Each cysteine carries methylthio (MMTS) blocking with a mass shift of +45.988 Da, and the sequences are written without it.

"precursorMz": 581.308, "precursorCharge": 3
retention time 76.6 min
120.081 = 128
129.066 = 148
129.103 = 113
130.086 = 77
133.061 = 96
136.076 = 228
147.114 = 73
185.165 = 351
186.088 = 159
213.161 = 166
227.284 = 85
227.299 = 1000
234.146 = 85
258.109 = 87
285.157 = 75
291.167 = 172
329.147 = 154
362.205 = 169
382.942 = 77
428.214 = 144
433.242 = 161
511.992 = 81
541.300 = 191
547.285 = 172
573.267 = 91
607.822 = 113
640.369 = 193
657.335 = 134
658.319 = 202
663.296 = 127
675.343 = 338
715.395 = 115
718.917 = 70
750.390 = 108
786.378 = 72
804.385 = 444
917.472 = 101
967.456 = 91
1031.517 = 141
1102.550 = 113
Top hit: VLGAEAVANLEQNAAGSK
How sure: very strong, 99%
Close rivals: none close
Mods: none | Share of listed intensity explained: 64% | Bond coverage: 13 of 17 | Order taken from the database: V1-L2, G3-A6
Fragment assignments:
* 147.114 = y1
* 234.146 = y2
* 291.167 = y3
* 362.205 = y4
* 433.242 = y5
* 547.285 = y6
* 675.343 = y7
* 804.385 = y8
* 917.472 = y9
* 1031.517 = y10
* 1102.550 = y11
* 213.161 = b2
* 541.300 = b6
* 640.369 = b7
* 129.103 = y1-H2O
* 130.086 = y1-NH3
* 657.335 = y7-H2O
* 658.319 = y7-NH3
* 786.378 = y8-H2O
* 185.165 = a2
* 129.066 = int. GA
* 186.088 = int. AN
* 258.109 = int. EQ
* 285.157 = int. VAN
* 329.147 = int. GAEA
* 428.214 = int. ANLE

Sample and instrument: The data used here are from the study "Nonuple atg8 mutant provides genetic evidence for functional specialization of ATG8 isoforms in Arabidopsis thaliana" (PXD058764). Sample: Arabidopsis thaliana. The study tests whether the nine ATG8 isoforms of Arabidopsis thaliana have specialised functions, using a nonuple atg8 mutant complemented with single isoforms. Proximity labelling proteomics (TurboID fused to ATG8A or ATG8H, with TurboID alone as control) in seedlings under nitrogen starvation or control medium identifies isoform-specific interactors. Cleavage enzyme: trypsin. Instrument and fragmentation method: Orbitrap Exploris 480, HCD.